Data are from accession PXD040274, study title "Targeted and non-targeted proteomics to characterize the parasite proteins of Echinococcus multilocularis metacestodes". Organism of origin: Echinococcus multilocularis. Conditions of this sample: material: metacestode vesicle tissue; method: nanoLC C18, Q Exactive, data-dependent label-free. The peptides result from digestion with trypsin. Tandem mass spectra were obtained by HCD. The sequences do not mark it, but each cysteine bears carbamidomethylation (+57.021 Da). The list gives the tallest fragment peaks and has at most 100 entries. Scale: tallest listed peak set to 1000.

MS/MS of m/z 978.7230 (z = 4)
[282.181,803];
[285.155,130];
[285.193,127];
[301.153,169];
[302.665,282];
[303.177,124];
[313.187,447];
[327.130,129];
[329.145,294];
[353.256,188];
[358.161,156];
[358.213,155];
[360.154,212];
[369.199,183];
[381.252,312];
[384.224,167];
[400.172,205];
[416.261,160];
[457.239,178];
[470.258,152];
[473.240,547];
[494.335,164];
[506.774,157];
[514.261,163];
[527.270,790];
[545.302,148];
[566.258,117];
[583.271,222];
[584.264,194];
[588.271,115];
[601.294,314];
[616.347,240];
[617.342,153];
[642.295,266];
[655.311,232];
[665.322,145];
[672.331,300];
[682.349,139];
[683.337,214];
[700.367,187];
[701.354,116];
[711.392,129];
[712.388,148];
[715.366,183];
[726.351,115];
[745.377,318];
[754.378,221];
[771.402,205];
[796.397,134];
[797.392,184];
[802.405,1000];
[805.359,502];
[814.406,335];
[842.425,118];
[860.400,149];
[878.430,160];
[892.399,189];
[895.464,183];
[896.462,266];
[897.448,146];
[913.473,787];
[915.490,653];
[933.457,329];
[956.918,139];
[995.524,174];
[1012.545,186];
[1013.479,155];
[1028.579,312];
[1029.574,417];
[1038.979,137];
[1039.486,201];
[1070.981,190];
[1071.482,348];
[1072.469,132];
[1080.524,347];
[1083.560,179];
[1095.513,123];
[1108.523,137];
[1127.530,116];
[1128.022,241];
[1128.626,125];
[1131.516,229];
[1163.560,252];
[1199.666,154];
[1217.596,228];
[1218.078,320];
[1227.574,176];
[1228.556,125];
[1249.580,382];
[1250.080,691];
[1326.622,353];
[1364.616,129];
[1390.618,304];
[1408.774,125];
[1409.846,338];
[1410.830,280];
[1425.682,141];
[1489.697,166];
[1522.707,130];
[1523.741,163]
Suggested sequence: AAVASNSVNVVAVNDPFIDLEYMVYM(+15.99)FKYDSAHGR at M+3, probability 75% / AAVASNSVNVVAVN(+0.98)DPFIDLEYMVYM(+15.99)FKYDSAHGR at M+2, probability 20%
Precursor neutral mass: 3910.863 Da (M+3 peak)
Marked peaks for the leading candidate: 285.155: int(AVN); 285.193: a4; 301.153: int(NSV); 313.187: b4; 327.130: int(NDP); 329.145: int(VND); 358.161: int(DLE); 358.213: int(PFI); 360.154: int(DPF); 369.199: y3; 384.224: int(NVVA); 473.240: int(DPFI); 514.261: b6; 527.270: y5; 584.264: b7-NH3; 601.294: b7; 642.295: y6; 682.349: b8-H2O; 683.337: b8-NH3; 700.367: b8; 715.366: int(PFIDLE); 796.397: b9-H2O; 805.359: y7; 814.406: b9; 860.400: y14-CH4SO++; 892.399: y14++; 895.464: b10-H2O; 896.462: b10-H2O M+1; 913.473: b10; 933.457: y8; 956.918: y15++; 995.524: b11-NH3; 1012.545: b11; 1013.479: y16++; 1038.979: y17-CH4SO++; 1039.486: y17-CH4SO++ M+1; 1070.981: y17++; 1071.482: y17++ M+1; 1080.524: y9; 1095.513: y18-CH4SO++; 1127.530: y18++; 1163.560: y10-CH4SO; 1227.574: y10; 1249.580: y20++; 1250.080: y20++ M+1; 1326.622: y11-CH4SO; 1390.618: y11; 1489.697: y12